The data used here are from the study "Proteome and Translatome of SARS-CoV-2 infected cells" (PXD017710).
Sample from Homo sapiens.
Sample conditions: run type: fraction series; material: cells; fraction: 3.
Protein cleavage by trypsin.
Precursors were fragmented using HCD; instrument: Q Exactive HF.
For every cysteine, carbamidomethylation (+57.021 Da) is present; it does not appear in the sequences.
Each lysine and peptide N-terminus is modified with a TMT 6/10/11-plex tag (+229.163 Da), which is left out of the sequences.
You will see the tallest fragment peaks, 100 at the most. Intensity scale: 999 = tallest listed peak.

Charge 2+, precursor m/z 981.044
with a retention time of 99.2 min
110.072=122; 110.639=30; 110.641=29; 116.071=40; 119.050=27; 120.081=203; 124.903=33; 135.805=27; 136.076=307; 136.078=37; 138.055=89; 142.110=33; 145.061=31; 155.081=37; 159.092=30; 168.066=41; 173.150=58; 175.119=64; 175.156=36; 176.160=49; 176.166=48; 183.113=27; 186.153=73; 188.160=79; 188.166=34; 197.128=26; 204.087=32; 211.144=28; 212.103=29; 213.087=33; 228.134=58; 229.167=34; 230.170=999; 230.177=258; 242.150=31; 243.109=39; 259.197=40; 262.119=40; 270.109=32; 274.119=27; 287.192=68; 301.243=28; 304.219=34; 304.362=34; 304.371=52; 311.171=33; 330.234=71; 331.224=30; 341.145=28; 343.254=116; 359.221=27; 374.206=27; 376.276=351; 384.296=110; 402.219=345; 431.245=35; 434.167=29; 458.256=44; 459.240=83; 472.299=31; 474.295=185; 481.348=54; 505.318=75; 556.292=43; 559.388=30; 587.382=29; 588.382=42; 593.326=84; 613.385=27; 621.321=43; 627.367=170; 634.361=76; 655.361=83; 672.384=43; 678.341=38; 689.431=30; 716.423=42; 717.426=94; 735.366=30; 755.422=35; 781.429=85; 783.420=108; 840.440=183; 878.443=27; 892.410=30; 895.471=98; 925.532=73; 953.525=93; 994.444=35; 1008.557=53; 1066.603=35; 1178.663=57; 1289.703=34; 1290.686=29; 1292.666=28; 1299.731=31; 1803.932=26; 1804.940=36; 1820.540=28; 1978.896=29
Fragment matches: y1 (376.276); y2 (505.318); y3 (634.361); y4 (781.429); y5 (895.471); y6 (1008.557); y8 (1178.663); b1 (287.192); b2 (402.219); b3 (459.240); b4 (556.292); b5 (655.361); b6 (783.420); b7 (840.440); b8 (953.525); b9 (1066.603); y5-NH3 (878.443); y9-NH3 (1289.703); a1 (259.197); a3 (431.245); a5 (627.367); a6 (755.422); a8 (925.532); int. DGP (270.109); imm(F) (120.081); intact tag (230.170)
Best hit: GDGPVQGIINFEQ[Deamidated]K (firm)
Modifications: deamidation on Q13; Calculated monoisotopic mass: 1960.0671 Da; Explained intensity: 48%; Backbone bonds with an ion: 13 of 13